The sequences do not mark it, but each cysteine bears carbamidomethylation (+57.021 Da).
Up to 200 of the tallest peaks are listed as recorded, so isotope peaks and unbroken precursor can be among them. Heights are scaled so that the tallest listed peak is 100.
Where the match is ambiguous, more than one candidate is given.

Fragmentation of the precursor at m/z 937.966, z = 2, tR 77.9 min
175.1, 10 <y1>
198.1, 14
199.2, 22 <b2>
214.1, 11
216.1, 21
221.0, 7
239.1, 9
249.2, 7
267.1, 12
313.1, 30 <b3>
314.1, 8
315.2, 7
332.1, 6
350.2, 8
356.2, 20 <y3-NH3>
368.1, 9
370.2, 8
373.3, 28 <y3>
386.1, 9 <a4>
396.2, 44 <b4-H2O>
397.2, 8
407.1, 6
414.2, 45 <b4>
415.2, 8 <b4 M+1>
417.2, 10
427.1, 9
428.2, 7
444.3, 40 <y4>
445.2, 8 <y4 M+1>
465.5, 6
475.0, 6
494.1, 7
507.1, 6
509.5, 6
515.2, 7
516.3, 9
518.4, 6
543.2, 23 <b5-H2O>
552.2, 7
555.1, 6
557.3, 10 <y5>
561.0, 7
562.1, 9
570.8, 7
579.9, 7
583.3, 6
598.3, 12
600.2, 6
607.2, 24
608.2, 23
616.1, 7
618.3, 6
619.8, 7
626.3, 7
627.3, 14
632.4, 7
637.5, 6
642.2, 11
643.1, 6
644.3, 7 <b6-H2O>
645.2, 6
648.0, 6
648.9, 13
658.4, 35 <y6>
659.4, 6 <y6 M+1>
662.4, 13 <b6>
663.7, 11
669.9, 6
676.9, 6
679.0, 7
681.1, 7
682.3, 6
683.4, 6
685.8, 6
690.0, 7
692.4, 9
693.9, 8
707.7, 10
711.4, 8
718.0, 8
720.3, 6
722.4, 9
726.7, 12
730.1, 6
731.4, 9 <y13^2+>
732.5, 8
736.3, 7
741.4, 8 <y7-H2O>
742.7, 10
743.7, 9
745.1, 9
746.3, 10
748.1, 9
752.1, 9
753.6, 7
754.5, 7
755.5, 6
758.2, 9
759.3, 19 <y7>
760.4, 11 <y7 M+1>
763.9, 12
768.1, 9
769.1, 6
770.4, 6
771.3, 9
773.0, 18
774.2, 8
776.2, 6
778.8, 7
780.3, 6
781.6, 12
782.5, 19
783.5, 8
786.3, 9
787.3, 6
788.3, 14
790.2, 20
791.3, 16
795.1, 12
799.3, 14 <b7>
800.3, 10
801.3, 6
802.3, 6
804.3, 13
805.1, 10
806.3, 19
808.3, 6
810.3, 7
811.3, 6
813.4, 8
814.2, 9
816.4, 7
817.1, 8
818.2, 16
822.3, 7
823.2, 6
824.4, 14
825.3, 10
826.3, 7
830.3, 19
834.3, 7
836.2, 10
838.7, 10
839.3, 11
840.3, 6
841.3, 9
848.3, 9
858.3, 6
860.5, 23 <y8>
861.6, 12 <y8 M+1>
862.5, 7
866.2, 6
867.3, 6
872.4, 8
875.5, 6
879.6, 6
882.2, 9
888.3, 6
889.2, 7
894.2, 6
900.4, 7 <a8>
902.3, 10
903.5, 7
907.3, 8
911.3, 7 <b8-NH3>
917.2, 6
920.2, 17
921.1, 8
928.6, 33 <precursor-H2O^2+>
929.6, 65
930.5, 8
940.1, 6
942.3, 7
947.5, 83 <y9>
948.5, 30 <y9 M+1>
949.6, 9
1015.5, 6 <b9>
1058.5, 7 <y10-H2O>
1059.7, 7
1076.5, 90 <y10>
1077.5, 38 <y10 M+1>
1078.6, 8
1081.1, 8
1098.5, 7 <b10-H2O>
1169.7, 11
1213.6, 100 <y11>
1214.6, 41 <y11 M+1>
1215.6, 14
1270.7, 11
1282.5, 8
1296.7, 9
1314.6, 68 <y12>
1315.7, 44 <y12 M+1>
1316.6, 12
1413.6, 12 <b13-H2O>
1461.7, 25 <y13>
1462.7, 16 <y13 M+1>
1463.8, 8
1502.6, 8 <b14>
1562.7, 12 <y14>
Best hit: [Acetyl]-GVNTFTHESTTTIAPTR
Reliability: very high, 99%
Other contenders: -
PTMs: acetylation on the N-terminus; Formula: C80H127N23O29; Monoisotopic mass: 1873.9170 Da; Explained intensity: 43%; Bonds covered: 14 of 16; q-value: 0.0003; Protein's organism: Solanum lycopersicum

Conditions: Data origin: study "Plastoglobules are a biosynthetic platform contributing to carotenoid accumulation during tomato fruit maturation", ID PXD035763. Sample species: Solanum lycopersicum. Sample details: strain: Micro-Tom; material: fruit plastoglobules. The digest was prepared with trypsin. For these measurements the instrument was Orbitrap Exploris 480. Low-resolution MS/MS; allow 0.5 m/z on fragment masses.